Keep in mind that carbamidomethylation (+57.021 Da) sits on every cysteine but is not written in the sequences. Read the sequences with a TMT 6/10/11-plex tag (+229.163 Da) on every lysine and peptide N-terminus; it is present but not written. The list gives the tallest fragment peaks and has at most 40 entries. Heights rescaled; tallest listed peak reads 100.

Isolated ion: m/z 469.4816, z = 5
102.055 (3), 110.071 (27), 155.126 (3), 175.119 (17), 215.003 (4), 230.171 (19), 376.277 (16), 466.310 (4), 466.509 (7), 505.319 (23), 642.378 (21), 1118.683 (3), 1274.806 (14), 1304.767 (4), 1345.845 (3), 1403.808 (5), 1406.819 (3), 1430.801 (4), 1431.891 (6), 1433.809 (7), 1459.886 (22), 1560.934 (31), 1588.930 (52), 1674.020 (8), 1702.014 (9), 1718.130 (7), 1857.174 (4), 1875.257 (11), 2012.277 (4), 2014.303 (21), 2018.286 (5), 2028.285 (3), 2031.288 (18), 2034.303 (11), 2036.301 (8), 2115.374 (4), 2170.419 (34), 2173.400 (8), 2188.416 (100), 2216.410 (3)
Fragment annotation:
m/z 376.28: y1 +K
m/z 505.32: y2 +E
m/z 642.38: y3 +H
m/z 1274.81: b5
m/z 1345.85: b6 +A
m/z 1459.89: b7 +N
m/z 1588.93: b8 +E
m/z 1702.01: b9 +I
m/z 1431.89: a7
m/z 1560.93: a8
m/z 1674.02: a9
m/z 102.06: imm E
m/z 110.07: imm H
m/z 230.17: intact tag
Rank 1: NTKKDANEIHEK
Reliability: very strong, 99%
Other candidates: none found
Mods: only the fixed ones | Molecular formula: C91[13C]16H179N23[15N]4O30 | Cleavages seen: 7 of 11

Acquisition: Sample species: Homo sapiens. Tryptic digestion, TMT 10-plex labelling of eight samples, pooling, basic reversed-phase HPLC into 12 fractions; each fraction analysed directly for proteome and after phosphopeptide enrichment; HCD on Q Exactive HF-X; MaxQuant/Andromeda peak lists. Sample conditions: strain: iPSC line with NKX2-1 GFP and SFTPC tdTomato reporters; material: iPSC-derived alveolar epithelial type 2 cells; genotype: doxycycline-inducible KRAS G12D in AAVS1; extract: whole proteome; tmt mix: doxycycline vs vehicle. The proteins had been digested by trypsin. Spectrometer: Q Exactive HF-X. Charge deconvolution was applied to those fragments whose charge was readable.